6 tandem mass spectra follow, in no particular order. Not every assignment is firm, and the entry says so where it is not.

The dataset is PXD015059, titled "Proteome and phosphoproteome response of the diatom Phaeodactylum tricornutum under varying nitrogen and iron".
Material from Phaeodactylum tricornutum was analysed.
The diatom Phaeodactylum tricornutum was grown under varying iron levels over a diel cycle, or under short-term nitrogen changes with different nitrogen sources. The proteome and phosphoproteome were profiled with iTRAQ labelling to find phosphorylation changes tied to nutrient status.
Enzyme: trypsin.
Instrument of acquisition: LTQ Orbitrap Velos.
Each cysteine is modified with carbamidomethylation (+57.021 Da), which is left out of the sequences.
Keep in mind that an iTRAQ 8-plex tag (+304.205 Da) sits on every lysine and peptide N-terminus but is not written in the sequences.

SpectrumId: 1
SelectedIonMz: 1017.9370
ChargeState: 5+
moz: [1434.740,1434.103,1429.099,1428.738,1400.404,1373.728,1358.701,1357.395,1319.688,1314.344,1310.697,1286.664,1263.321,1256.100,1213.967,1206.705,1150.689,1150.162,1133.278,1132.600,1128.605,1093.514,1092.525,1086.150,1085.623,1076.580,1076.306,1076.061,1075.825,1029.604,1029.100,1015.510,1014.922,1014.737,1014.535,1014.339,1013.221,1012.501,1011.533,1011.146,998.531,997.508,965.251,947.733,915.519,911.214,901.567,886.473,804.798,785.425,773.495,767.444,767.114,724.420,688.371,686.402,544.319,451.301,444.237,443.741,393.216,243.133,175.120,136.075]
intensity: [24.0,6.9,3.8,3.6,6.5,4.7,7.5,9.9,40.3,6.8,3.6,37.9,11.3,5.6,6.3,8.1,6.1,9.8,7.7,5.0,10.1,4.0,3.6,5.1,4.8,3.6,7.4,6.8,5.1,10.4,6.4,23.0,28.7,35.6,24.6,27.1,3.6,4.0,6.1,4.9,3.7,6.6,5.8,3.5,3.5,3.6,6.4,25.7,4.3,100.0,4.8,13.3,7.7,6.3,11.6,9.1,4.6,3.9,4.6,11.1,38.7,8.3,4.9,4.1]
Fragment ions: 136.075 (imm. Y), 175.120 (y_1), 243.133 (int. EL), 393.216 (y_8²⁺), 443.741 (y_9²⁺), 544.319 (y_5), 688.371 (y_7), 773.495 (b_4), 785.425 (y_8), 886.473 (y_9), 901.567 (b_5), 997.508 (y_10-H2O), 1014.339 (p-NH3⁵⁺), 1014.535 (p-NH3⁵⁺ 13C), 1014.737 (p-NH3⁵⁺ 13C2), 1015.510 (y_10), 1029.100 (b_13²⁺), 1029.604 (b_13²⁺ 13C), 1085.623 (b_14²⁺), 1128.605 (y_11), 1132.600 (b_24³⁺), 1150.162 (b_15²⁺), 1206.705 (b_16²⁺), 1213.967 (b_26³⁺), 1286.664 (b_28³⁺), 1319.688 (b_29³⁺), 1357.395 (b_30³⁺), 1400.404 (b_31³⁺), 1428.738 (y_14-NH3), 1434.103 (b_32³⁺)
Proposed peptide: IELLQGPNNNKQVIELYTEDGM[+15.9949]DRPFFAVIETPGSGNVVR with an M+1 precursor (80%); or IELLQGPNNNKQVIELYTEDGMDRP[+15.9949]FFAVIETPGSGNVVR with an M+1 precursor (5%)
The peaks do not settle the modification site.
Species: Phaeodactylum tricornutum

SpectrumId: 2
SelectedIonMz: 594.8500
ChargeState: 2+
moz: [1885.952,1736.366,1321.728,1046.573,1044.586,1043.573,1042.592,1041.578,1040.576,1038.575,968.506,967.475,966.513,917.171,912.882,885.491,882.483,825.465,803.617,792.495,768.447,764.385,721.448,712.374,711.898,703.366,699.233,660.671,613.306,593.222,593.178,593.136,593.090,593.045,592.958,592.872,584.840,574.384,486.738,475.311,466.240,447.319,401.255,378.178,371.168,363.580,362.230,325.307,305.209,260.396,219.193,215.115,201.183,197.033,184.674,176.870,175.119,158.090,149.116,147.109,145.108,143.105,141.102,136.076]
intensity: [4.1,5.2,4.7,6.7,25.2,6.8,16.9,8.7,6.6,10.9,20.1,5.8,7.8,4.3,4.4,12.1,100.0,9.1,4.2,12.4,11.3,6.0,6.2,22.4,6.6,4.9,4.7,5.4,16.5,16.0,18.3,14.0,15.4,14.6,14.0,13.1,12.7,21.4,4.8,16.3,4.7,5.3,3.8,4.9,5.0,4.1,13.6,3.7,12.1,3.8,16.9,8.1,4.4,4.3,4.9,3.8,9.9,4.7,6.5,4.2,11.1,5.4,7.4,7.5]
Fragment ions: 136.076 (imm. Y), 158.090 (y_1-NH3), 175.119 (y_1), 215.115 (y_2-NH3), 305.209 (whole tag), 362.230 (b_1), 378.178 (y_3-NH3), 447.319 (a_2), 466.240 (y_4), 475.311 (b_2), 574.384 (b_3), 584.840 (p-H2O²⁺), 613.306 (y_5), 712.374 (y_6), 721.448 (b_4), 792.495 (b_5), 825.465 (y_7)
Proposed peptide: GLVFAYGR with an M+2 precursor (99%)
Modifications: only the fixed ones
Molecular formula: C49[13C]7H87N14[15N]O13
Theoretical neutral mass: 1185.6813 Da
Share of listed intensity explained: 28%
Species: Phaeodactylum tricornutum

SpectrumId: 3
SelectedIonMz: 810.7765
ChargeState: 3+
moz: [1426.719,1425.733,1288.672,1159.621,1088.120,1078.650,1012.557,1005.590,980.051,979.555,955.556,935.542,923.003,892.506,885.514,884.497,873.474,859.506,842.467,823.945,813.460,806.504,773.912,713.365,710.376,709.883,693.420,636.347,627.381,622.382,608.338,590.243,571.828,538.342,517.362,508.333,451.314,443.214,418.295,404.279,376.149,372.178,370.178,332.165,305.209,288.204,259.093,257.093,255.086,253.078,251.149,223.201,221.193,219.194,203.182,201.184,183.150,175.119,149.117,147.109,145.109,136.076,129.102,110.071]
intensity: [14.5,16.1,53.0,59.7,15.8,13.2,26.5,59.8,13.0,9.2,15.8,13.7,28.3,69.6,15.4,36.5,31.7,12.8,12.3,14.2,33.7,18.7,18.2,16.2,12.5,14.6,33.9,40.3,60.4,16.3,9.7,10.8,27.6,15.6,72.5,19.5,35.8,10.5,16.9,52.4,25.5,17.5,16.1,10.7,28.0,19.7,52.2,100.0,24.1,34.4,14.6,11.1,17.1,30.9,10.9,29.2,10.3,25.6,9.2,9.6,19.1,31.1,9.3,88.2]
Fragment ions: 110.071 (imm. H), 136.076 (imm. Y), 175.119 (y_1), 251.149 (int. IH), 288.204 (y_2), 376.149 (int. PYD), 404.279 (b_1), 517.362 (b_2), 571.828 (b_7²⁺), 627.381 (y_5), 636.347 (b_8²⁺), 709.883 (b_9²⁺), 713.365 (y_11²⁺), 773.912 (b_10²⁺), 813.460 (y_6), 884.497 (y_7), 892.506 (b_5), 1005.590 (b_6), 1012.557 (y_8), 1159.621 (y_9), 1288.672 (y_10), 1425.733 (y_11)
Proposed peptide: VLPYDIHEFQAWPIQ[+0.9840]LR (95%)
Modifications: deamidation on Q15
Molecular formula: C109[13C]7H172N27[15N]O29
Theoretical neutral mass: 2429.3050 Da
Mass error: +1.1 ppm
Share of listed intensity explained: 50%
Species: Phaeodactylum tricornutum

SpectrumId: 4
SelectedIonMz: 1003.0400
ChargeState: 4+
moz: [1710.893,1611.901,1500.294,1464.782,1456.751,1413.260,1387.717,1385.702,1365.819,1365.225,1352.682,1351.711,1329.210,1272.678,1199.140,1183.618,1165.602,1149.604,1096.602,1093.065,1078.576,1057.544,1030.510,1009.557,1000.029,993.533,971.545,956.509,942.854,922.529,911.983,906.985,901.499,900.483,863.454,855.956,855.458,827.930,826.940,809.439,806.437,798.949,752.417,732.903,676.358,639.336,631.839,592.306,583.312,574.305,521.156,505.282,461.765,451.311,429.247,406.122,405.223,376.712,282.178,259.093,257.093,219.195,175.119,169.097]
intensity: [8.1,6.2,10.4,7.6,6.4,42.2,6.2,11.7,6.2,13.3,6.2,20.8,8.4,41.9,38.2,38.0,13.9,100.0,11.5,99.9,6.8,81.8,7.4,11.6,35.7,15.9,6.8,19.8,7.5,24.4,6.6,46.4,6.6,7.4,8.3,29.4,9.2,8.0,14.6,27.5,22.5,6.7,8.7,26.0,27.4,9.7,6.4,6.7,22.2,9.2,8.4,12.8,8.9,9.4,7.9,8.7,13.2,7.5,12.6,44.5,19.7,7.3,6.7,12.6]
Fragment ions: 169.097 (int. PA), 175.119 (y_1), 282.178 (int. PAL), 429.247 (int. PALF), 639.336 (b_3), 752.417 (b_4), 798.949 (y_14²⁺), 809.439 (b_5), 863.454 (y_15²⁺), 906.985 (y_16²⁺), 922.529 (b_6), 956.509 (y_17²⁺), 1000.029 (y_18²⁺), 1009.557 (b_7), 1057.544 (y_19²⁺), 1078.576 (b_8-H2O), 1093.065 (y_20²⁺), 1096.602 (b_8), 1149.604 (y_21²⁺), 1165.602 (b_9-H2O), 1183.618 (b_9), 1199.140 (y_22²⁺), 1272.678 (y_23²⁺), 1329.210 (y_24²⁺), 1351.711 (b_11), 1413.260 (y_26²⁺), 1456.751 (y_27²⁺), 1464.782 (b_12), 1500.294 (y_28²⁺)
Proposed peptide: YGNLGLSSSPALFVLADSVSEALSQYLIAAATYRR with an M+1 precursor (99%)
Modifications: only the fixed ones
Molecular formula: C174[13C]7H287N46[15N]O55
Theoretical neutral mass: 4007.1311 Da
Share of listed intensity explained: 64%
Species: Phaeodactylum tricornutum

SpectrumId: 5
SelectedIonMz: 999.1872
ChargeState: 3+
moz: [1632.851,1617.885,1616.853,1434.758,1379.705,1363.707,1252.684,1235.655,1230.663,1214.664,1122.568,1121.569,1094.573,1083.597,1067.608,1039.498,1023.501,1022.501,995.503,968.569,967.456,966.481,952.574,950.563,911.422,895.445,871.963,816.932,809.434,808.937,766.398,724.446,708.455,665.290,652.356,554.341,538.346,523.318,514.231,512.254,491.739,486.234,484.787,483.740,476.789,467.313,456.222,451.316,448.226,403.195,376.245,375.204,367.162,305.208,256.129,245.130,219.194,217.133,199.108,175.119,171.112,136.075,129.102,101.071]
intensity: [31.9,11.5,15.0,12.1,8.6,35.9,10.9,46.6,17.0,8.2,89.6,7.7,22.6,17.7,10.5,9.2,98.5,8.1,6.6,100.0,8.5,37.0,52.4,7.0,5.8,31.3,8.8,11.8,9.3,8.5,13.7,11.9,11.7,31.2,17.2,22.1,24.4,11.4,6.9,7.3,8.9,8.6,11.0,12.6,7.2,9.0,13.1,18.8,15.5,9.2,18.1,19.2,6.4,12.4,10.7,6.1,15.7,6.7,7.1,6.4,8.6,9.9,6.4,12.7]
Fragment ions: 101.071 (imm. Q), 171.112 (int. GL), 199.108 (int. PT), 256.129 (int. PTG), 376.245 (b_1), 403.195 (int. PTGF), 451.316 (y_1), 484.787 (y_6²⁺), 523.318 (b_2), 538.346 (y_2), 652.356 (b_3), 665.290 (int. PTGFFD), 708.455 (y_4), 766.398 (b_4), 816.932 (y_12²⁺), 871.963 (y_13-H2O²⁺), 895.445 (b_5), 950.563 (y_6-H2O), 966.481 (b_6), 968.569 (y_6), 995.503 (a_7), 1023.501 (b_7), 1083.597 (y_7), 1094.573 (a_8), 1122.568 (b_8), 1230.663 (y_8), 1235.655 (b_9), 1363.707 (b_10), 1434.758 (y_10), 1632.851 (y_12)
Proposed peptide: AFENEAGVIQPTGFFDP[+15.9949]FGLSK (65%)

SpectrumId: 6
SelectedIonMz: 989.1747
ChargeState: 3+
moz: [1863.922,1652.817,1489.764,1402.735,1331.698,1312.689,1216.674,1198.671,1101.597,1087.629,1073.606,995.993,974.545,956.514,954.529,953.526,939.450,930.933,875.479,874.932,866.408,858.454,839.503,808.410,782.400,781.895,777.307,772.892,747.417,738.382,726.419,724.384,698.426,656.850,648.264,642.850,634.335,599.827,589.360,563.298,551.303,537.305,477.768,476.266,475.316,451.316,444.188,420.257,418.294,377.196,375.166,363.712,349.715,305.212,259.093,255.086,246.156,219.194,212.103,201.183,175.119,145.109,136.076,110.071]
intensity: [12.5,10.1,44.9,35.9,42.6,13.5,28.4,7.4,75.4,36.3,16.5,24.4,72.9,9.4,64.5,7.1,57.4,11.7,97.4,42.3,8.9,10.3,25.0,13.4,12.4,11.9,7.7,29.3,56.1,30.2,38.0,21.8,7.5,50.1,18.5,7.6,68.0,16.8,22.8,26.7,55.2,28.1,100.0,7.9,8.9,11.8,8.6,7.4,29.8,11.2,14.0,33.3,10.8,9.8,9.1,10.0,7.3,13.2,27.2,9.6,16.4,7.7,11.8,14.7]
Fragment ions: 110.071 (imm. H), 136.076 (imm. Y), 175.119 (y_1), 212.103 (int. PN), 246.156 (y_2), 305.212 (whole tag), 363.712 (b_4²⁺), 375.166 (int. PNY), 377.196 (y_3), 418.294 (b_1), 420.257 (b_5²⁺), 475.316 (b_2), 476.266 (y_4), 477.768 (b_6²⁺), 551.303 (b_7²⁺), 563.298 (y_5), 589.360 (b_3), 599.827 (b_8²⁺), 634.335 (y_6), 648.264 (int. PNYSAD), 656.850 (b_9²⁺), 698.426 (a_4), 726.419 (b_4), 738.382 (b_10²⁺), 747.417 (y_7), 772.892 (b_11-H2O²⁺), 781.895 (b_11²⁺), 782.400 (b_11²⁺ 13C), 808.410 (b_12-H2O²⁺), 839.503 (b_5), 858.454 (y_8-NH3), 874.932 (b_13²⁺), 875.479 (y_8), 930.933 (b_14-NH3²⁺), 939.450 (b_14²⁺), 954.529 (b_6), 974.545 (y_9), 995.993 (b_15²⁺), 1073.606 (a_7), 1087.629 (y_10), 1101.597 (b_7), 1216.674 (y_11), 1312.689 (b_9), 1331.698 (y_12), 1402.735 (y_13), 1489.764 (y_14), 1652.817 (y_15), 1863.922 (y_17)
Proposed peptide: IGNHIDFPNYSADELVQIASVMAR with an M+1 precursor (99%)
Modifications: only the fixed ones
Molecular formula: C124[13C]7H206N35[15N]O40S
Theoretical neutral mass: 2963.5118 Da
Share of listed intensity explained: 89%
Species: Phaeodactylum tricornutum